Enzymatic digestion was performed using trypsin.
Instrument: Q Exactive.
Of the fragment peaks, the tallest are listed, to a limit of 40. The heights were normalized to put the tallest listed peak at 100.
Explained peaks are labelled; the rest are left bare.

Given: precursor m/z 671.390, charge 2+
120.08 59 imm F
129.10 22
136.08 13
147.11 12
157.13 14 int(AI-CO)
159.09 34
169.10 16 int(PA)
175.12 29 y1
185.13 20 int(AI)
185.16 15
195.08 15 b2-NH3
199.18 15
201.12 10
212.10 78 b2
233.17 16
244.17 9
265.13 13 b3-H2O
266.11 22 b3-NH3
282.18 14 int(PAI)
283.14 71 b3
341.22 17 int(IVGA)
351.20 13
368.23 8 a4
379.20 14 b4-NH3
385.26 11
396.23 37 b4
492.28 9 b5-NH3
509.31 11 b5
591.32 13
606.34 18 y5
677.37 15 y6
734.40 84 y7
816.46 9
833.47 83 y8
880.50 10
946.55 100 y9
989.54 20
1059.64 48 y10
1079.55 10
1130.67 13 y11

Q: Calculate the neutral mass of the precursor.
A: Evaluating 2 × (m/z − 1.00728) gives 1340.765 Da.

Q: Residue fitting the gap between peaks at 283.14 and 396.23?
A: Gap of 113.09 observed, consistent with residue mass 113.08 for leucine or isoleucine (L/I).

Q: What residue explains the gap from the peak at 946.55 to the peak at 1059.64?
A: With a residue mass of 113.08, leucine or isoleucine (L/I) matches the gap of 113.09.

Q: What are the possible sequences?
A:
  NPAIIVGAGLFNR (very strong)